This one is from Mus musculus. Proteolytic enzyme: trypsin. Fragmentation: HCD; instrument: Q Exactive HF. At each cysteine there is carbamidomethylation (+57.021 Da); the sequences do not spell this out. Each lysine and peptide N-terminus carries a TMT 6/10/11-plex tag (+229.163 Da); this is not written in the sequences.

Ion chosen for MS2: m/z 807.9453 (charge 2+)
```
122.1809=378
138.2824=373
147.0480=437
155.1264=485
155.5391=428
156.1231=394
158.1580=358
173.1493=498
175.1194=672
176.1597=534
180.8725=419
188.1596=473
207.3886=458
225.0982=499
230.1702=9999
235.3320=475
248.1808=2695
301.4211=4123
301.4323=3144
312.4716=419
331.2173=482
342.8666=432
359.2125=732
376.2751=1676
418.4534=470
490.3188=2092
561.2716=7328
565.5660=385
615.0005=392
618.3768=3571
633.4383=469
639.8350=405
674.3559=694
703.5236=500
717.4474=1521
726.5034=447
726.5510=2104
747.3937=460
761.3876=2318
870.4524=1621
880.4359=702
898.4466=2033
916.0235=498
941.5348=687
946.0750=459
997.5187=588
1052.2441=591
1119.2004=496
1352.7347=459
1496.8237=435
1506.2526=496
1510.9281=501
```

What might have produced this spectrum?
ESDLSHVQNK [confident, 99%]

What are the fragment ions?
y1 = 376.28; y2 = 490.32; y3 = 618.38; y4 = 717.45; y6 = 941.53; b1 = 359.21; b3 = 561.27; b4 = 674.36; b5 = 761.39; b6 = 898.45; b7 = 997.52; b6-H2O = 880.44; a1 = 331.22; a6 = 870.45; intact tag = 230.17

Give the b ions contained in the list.
b1, b3, b4, b5, b6 and b7.

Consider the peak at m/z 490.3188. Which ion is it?
Identity of m/z 490.3188: y2 - the last 2 residues (NK), charge 1+.

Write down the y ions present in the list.
y1, y2, y3, y4 and y6.